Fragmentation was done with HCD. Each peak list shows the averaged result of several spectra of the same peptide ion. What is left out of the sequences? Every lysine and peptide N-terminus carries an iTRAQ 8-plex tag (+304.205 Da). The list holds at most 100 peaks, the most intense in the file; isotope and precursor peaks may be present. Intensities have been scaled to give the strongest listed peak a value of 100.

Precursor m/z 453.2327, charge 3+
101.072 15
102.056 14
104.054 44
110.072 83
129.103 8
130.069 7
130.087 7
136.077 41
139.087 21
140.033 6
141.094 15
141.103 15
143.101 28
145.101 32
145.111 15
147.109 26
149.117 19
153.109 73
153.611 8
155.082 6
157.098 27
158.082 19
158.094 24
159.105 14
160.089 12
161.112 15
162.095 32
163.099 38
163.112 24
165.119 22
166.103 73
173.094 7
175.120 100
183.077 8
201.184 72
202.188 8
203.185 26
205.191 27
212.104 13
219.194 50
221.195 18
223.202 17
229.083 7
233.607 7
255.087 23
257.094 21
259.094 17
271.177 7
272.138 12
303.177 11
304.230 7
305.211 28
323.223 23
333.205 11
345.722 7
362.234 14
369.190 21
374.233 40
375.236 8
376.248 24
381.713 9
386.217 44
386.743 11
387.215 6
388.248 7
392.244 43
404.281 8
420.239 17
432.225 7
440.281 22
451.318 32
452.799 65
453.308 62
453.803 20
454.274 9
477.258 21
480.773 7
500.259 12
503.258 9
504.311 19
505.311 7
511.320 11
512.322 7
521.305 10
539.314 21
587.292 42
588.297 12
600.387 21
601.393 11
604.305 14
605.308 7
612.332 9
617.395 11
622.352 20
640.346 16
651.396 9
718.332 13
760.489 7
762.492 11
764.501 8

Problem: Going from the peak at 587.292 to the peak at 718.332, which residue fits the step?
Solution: Taking the difference yields 131.040, in agreement with methionine (M), residue mass 131.040.

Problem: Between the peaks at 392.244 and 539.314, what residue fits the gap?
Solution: Observed 147.070, residue mass 147.068, matched to phenylalanine (F).

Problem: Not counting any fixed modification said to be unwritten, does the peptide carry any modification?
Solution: Negative.

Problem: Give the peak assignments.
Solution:
175.12: y1 +R
386.22: y3 +PN
500.26: y4 +N
587.29: y5 +S
718.33: y6 +M
392.24: b1 +S
539.31: b2 +F
158.09: y1-NH3
272.14: y2-NH3
369.19: y3-NH3
521.31: b2-H2O
622.35: b3-H2O
511.32: a2
104.05: imm(M)
305.21: cleaved tag
387.22: y3 13C
512.32: a2 13C
588.30: y5 13C

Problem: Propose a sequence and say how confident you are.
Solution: SFTMSNPNR
Posterior probability: 99%
Other possibilities: none found

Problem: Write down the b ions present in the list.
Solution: b1 and b2.

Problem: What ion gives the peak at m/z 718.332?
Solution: At m/z 718.332: y6, corresponding to the last 6 residues (MSNPNR), charge 1+.